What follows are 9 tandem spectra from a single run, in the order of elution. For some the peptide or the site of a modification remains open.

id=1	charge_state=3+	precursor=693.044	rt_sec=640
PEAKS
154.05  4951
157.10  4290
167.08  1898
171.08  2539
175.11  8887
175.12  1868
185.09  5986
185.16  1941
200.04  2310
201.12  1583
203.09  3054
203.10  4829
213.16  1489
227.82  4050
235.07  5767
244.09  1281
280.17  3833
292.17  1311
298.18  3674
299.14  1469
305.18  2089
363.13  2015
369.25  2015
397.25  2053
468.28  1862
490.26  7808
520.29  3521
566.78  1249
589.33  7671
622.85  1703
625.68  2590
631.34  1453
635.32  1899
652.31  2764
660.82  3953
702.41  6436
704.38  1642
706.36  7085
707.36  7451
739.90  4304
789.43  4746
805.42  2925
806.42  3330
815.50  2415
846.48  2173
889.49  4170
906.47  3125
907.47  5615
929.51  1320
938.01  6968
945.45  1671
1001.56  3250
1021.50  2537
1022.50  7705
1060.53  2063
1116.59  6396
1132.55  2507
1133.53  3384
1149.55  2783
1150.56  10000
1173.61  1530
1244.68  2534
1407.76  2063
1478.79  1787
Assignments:
175.11,a2
185.09,b2-18
201.12,y2-17
203.10,b2
280.17,internal PSI-18
298.18,internal PSI
305.18,y3
397.25,internal PSIV
468.28,internal PSIVA
490.26,y5
589.33,y6
622.85,y12^2
625.68,y18^3
631.34,internal PSIVAY
702.41,y7
704.38,y13^2
739.90,y14^2
789.43,y15^2
815.50,y8
889.49,y17^2
929.51,y18-17^2
938.01,y18^2
1001.56,y10
1116.59,y11
1244.68,y12
1478.79,y14
Sequences that fit:
- TTPSIVAYKDGEILVGQSAK, high, 99%
Calculated monoisotopic mass: 2076.1103 Da
Further peaks fit a co-eluting peptide: SM[+15.9949]QDTVADMLTR, charge 2, m/z 692.31; its peaks: y1 175.12, b2 235.07, b3 363.13, y4 520.29, y5 635.32, y6 706.36, y7 805.42, y8 906.47, y9 1021.50, y10 1149.55

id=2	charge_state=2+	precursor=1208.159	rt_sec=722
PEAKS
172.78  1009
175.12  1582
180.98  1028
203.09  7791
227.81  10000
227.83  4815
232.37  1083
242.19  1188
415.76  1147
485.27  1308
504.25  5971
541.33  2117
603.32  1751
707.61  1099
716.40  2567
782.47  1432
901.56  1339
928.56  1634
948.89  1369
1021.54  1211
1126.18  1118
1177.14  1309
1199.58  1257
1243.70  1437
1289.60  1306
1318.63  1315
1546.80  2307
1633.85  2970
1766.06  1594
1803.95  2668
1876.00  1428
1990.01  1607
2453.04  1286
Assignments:
175.12,y1
504.25,y5
541.33,b5
603.32,y6
716.40,y7
782.47,b8
928.56,y9
1243.70,y12
1546.80,y15
1633.85,y16
1803.95,y18
1990.01,y20
Sequences that fit:
- IALKDAGLSTSDISDVILVGGQSR, fairly high, 90%
Calculated monoisotopic mass: 2414.3017 Da

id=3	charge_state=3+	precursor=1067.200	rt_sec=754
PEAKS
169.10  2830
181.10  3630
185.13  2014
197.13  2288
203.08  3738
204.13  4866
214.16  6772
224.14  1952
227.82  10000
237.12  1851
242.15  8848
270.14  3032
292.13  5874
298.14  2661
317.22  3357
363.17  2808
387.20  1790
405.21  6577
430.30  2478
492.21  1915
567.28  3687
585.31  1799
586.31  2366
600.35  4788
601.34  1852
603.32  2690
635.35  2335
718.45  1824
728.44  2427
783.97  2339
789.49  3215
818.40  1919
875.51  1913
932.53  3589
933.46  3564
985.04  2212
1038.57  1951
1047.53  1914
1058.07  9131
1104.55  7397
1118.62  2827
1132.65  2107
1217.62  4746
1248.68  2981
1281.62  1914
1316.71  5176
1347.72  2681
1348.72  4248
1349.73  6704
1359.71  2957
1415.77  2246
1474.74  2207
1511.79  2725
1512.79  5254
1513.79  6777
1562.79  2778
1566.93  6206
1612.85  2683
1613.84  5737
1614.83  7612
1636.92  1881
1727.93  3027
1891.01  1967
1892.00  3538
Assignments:
204.13,y2
363.17,b3
818.40,y16^2
933.46,y9
1281.62,y12
1359.71,b27-18^2
1474.74,y29-17^2
Sequences that fit:
- FSQSGSEMSALLGRIPSAVGYQPTLASEMGK, low, 60%
- another sequence or form, low, 40%

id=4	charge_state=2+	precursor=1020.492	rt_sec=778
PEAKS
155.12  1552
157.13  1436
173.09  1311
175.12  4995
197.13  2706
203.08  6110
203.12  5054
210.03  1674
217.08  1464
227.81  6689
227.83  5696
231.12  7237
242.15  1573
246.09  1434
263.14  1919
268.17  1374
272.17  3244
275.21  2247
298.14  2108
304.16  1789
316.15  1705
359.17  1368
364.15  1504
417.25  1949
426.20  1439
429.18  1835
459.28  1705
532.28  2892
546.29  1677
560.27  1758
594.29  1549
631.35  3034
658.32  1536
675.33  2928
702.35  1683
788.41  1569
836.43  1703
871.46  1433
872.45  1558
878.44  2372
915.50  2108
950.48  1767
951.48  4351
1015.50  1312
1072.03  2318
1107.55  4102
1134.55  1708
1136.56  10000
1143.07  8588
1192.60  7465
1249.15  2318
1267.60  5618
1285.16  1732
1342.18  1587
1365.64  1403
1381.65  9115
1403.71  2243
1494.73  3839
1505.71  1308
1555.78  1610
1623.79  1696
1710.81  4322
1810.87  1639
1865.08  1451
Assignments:
175.12,y1
203.12,a2
231.12,b2
298.14,internal VSE-18
304.16,y2
316.15,internal VSE
417.25,y3
546.29,y4
560.27,y9-17^2
675.33,y5
788.41,y6
951.48,y7
1136.56,y9
1267.60,y10
1365.64,b12
1381.65,y11
1494.73,y12
1623.79,y13
1710.81,y14
Sequences that fit:
- VMVSELNMGQYLEEIER, high, 99%
Calculated monoisotopic mass: 2038.9704 Da

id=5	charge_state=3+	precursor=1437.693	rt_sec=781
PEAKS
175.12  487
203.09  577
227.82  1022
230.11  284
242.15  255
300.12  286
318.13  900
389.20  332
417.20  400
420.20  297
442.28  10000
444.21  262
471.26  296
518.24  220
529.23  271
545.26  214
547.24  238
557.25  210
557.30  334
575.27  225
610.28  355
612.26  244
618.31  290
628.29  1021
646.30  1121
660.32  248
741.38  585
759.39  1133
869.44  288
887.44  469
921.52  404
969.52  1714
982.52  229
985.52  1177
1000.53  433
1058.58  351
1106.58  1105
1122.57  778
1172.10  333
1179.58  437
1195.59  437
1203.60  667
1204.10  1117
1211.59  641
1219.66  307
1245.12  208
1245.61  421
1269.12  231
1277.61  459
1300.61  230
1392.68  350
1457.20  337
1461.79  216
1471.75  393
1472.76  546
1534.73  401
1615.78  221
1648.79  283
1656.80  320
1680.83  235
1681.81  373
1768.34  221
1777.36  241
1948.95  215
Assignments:
175.12,y1
203.09,internal AM
230.11,internal TGA
242.15,internal IQ
300.12,b3-18
318.13,b3
389.20,a4
417.20,b4
442.28,y4
518.24,b5
557.25,b6-18
557.30,y5
575.27,b6
612.26,internal PGDNVE
618.31,a7
628.29,b7-18
646.30,b7
741.38,b8-18
759.39,b8
869.44,b9-18
887.44,b9
969.52,y9
982.52,b10-18
1000.53,b10
1106.58,y10
1203.60,y22^2
1204.10,y22^2 iso1
1219.66,y11
1269.12,y23^2
1461.79,y13
1534.73,y28^2
1768.34,b33-17^2
Sequences that fit:
- TTDVTGAIQLQDGVEM[+15.9949]VMPGDNVEM[+15.9949]SVELIHPIAMDPGLR, low, 45%
- TTDVTGAIQLQDGVEM[+15.9949]VM[+15.9949]PGDNVEMSVELIHPIAMDPGLR, very low, 30%
- TTDVTGAIQLQDGVEMVM[+15.9949]PGDNVEM[+15.9949]SVELIHPIAMDPGLR, very low, 10%
- another sequence or form, very low, 15%
Localization is not certain.

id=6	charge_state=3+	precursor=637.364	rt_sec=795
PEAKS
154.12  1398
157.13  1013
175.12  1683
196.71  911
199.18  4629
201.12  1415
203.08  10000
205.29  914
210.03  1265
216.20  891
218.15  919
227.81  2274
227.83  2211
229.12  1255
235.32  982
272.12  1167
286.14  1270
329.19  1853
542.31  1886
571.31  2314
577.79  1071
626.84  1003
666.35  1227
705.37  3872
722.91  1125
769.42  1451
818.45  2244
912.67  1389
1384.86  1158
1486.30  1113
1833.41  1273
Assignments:
175.12,y1
272.12,internal AEA
286.14,internal AVD
329.19,y3
542.31,y5
705.37,y6
769.42,b8
818.45,y7
Sequences that fit:
- AVAEAVDLPIILYNVPGR, fairly high, 90%
Calculated monoisotopic mass: 1909.0673 Da

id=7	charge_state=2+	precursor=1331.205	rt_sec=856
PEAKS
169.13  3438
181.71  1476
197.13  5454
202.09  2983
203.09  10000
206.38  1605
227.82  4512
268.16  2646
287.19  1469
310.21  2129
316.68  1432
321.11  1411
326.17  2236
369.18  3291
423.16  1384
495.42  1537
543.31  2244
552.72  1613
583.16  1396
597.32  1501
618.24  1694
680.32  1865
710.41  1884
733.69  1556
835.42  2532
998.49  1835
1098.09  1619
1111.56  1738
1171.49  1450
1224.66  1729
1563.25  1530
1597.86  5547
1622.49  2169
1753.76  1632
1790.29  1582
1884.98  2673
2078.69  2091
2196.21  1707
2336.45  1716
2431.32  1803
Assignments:
310.21,internal PVL
326.17,internal DPL
369.18,b4
835.42,y9
998.49,y10
1111.56,y11
1224.66,y12
1597.86,y15
1884.98,y18
Sequences that fit:
- GVDPVPVLATDPLYILYTSGTTGSPK, fairly high, 90%
Calculated monoisotopic mass: 2660.3949 Da

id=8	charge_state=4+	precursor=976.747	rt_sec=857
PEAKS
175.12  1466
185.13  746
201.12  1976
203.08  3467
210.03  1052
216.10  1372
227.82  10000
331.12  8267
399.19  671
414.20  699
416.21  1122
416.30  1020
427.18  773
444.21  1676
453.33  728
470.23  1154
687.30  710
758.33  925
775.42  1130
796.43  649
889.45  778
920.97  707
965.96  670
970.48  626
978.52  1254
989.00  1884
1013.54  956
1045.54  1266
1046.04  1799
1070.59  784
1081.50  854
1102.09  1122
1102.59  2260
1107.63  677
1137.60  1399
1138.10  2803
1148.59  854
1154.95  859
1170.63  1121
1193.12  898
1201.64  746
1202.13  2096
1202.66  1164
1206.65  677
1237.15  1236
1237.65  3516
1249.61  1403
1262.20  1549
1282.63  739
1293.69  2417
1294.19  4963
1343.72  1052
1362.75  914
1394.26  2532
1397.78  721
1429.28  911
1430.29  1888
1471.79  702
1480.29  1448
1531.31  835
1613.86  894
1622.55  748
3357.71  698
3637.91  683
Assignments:
175.12,y1
216.10,b2
331.12,b3
414.20,internal NDIA
416.21,a4
416.30,y3
427.18,b4-17
444.21,b4
687.30,b7
775.42,y6
889.45,y7
989.00,y18^2
1013.54,y19-64^2
1045.54,y19^2
1046.04,y19^2 iso1
1102.09,y20^2
1102.59,y20^2 iso1
1137.60,y21^2
1138.10,y21^2 iso1
1193.12,y22-17^2
1201.64,y22^2
1237.15,y23^2
1237.65,y23^2 iso1
1249.61,y11
1293.69,y24^2
1294.19,y24^2 iso1
1429.28,y27^2
Sequences that fit:
- TNDIAGDGTTTATVLAQAILNEGIKSVTAGMNPM[+15.9949]DLKR, fairly high, 90%
Calculated monoisotopic mass: 3902.9718 Da

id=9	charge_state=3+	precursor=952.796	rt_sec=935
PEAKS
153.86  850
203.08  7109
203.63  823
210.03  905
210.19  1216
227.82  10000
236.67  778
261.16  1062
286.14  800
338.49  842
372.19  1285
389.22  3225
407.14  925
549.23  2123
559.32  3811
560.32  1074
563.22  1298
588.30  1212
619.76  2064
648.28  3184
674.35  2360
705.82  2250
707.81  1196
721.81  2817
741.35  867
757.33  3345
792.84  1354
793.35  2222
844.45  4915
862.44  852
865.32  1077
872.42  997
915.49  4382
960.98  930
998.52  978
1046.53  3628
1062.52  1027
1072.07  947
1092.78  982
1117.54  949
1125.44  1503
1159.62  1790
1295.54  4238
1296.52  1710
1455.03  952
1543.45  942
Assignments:
261.16,y2
286.14,internal GID
372.19,y3-17
389.22,y3
559.32,y5
674.35,y6
844.45,y8
865.32,b7
915.49,y9
1046.53,y10
1125.44,b9
1159.62,y11
1295.54,b11
Sequences that fit:
- FPDPM[+15.9949]M[+15.9949]NPYLGFAALLMAGIDGIQNK, low, 45%
- FPDPM[+15.9949]M[+15.9949]NPYLGFAALLMAGLDGIQNK, low, 45%
- another sequence or form, very low, 10%
Mass alone cannot separate the I and L versions.

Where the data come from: The proteins were cleaved with trypsin. For these measurements the instrument was Orbitrap Exploris 240.